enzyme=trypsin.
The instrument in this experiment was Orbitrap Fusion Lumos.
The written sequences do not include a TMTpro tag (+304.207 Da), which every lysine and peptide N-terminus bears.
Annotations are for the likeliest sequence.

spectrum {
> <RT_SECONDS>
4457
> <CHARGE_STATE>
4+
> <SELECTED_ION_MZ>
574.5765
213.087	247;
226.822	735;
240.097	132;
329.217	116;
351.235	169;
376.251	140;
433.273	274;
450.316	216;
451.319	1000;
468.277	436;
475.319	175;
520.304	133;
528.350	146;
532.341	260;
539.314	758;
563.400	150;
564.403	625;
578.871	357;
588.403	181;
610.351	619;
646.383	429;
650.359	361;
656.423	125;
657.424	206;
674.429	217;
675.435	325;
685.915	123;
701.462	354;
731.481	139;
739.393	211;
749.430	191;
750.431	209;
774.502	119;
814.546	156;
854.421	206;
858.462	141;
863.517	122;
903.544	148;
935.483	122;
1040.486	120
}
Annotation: 451.319: y1; 564.403: y2; 701.462: y3; 351.235: y3^2+; 814.546: y4; 528.350: y6^2+; 578.871: y7^2+; 685.915: y9^2+; 468.277: b1; 539.314: b2; 610.351: b3; 739.393: b4; 854.421: b5; 1040.486: b7
First choice: YAAEDADVTLQLHLK
Confidence in the match: confident
Modified residues: only the fixed ones; Molecular formula: C91[13C]14H169N21[15N]4O31; Cleavages seen: 13 of 14; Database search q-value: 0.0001; Neutral mass: 2294.277 Da; Order taken from the database: L10-Q11
Likely also present: AGVNPDLVYQAIR [z=3] - 433.273: b2; 532.341: b3; 646.383: b4; 650.359: y5; 749.430: y6; 858.462: b6